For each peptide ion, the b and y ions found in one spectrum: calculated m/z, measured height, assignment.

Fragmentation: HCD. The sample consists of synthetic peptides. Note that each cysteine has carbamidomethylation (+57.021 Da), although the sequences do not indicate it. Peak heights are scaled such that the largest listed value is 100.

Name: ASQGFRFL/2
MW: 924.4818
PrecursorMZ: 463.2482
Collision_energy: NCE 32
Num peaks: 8
159.076 12 b2
291.674 2 y4^2+
344.156 1 b4
435.271 30 y3
582.340 19 y4
639.361 100 y5
767.420 28 y6
854.452 6 y7

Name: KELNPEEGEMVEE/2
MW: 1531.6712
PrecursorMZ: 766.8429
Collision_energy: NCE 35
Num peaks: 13
148.060 53 y1
258.145 6 b2
277.103 22 y2
371.229 12 b3
376.171 8 y3
485.272 24 b4
513.741 8 b9^2+
711.367 14 b6
840.410 14 b7
897.431 16 b8
1026.474 100 b9
1157.514 63 b10
1256.583 14 b11

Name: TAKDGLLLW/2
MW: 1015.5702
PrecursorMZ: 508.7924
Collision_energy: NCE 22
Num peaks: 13
173.092 8 b2
205.097 100 y1
301.187 2 b3
318.181 33 y2
350.205 5 b7^2+
406.747 10 b8^2+
416.214 2 b4
431.265 3 y3
586.320 8 b6
699.404 46 b7
812.488 80 b8
844.493 12 y7
915.530 1 y8

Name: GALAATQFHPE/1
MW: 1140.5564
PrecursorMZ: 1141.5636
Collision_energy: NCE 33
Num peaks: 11
242.150 37 b3
245.113 100 y2
313.187 33 b4
382.172 92 y3
384.224 40 b5
485.272 33 b6
613.330 18 b7
758.347 17 y6
760.399 43 b8
897.458 92 b9
994.510 13 b10